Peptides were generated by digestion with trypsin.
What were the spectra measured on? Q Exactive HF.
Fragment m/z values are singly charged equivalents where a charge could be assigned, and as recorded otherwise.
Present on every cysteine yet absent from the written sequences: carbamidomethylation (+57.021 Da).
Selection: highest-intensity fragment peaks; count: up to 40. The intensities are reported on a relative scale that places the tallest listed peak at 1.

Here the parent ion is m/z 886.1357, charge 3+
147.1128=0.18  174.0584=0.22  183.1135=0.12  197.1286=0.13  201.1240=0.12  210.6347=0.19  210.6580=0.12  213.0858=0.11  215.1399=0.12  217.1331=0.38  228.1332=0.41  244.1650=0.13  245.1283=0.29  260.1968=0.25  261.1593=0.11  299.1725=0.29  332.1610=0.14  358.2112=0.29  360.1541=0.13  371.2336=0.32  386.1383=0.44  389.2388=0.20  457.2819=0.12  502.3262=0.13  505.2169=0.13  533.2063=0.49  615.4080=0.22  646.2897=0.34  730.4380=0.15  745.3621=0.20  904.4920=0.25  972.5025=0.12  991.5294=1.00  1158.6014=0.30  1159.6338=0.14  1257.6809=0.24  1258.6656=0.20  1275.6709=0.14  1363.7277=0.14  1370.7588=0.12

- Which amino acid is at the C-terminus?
  Lysine [K].

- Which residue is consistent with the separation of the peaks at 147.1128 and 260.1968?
  The observed gap, 113.0840, agrees with the residue mass of leucine or isoleucine (L/I), 113.0841.

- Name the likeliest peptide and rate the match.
  (+42.01)-MDPFLVLLHSVSGNLSSSDLLELK (99%)

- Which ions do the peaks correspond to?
  147.11 y1
174.06 b1
183.11 internal-LS-H2O
201.12 internal-LS
213.09 internal-DP
217.13 internal-PF-CO
228.13 internal-NL
245.13 internal-PF
260.20 y2
261.16 internal-FL
358.21 internal-PFL
360.15 internal-DPF
386.14 b3
389.24 y3
457.28 internal-PFLV
502.33 y4
533.21 b4
615.41 y5
646.29 b5
730.44 y6
745.36 b6
904.49 y8
991.53 y9
1275.67 y12

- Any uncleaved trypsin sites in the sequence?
  There are none.